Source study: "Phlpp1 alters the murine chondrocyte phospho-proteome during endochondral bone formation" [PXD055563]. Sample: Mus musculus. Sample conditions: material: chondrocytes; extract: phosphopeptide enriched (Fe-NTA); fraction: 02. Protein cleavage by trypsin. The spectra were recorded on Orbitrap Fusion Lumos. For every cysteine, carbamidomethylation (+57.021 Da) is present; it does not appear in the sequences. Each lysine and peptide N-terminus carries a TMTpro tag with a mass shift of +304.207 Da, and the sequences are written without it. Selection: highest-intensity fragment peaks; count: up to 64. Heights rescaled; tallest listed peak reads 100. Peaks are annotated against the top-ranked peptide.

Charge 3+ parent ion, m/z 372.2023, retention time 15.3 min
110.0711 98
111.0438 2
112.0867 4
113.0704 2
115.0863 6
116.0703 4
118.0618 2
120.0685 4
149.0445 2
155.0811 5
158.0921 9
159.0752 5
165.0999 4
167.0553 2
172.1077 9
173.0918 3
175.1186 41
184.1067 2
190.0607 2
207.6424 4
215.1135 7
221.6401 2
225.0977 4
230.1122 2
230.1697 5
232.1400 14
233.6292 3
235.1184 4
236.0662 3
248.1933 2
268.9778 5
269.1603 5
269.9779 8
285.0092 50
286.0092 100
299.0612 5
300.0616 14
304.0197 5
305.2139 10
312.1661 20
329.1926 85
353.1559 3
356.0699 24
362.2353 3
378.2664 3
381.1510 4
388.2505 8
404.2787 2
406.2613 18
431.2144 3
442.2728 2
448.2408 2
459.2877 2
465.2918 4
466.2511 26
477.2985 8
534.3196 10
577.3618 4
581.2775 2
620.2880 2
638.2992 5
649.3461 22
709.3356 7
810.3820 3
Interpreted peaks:
ion	m/z
imm. H	110.0711
y3	329.1926
y1	175.1186
y4	466.2511
b4	649.3461
y3-NH3	312.1661
b1	406.2613
y2	232.1400
b3	534.3196
cleaved tag	305.2139
y1-NH3	158.0921
b2	477.2985
y7	709.3356
y2-NH3	215.1135
y6	638.2992
int(PG)	155.0811
y3²⁺	165.0999
imm. R-NH3	112.0867
int(AGDH)	381.1510
int(HP)	235.1184
a1	378.2664
y4²⁺	233.6292
y4-H2O	448.2408
y6-H2O	620.2880
y5	581.2775
b2-H2O	459.2877
Top hit: TAGDHPGR [0.99]
Molecular formula: C40[13C]7H76N14[15N]2O15
Monoisotopic mass: 1113.5852 Da
Precursor mass error: -0.1 ppm
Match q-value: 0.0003
Protein match: Glutamine--fructose-6-phosphate aminotransferase [isomerizing] 1 (Gfpt1, P47856)
Position in protein: 313-320
Precursor neutral mass: 1113.585 Da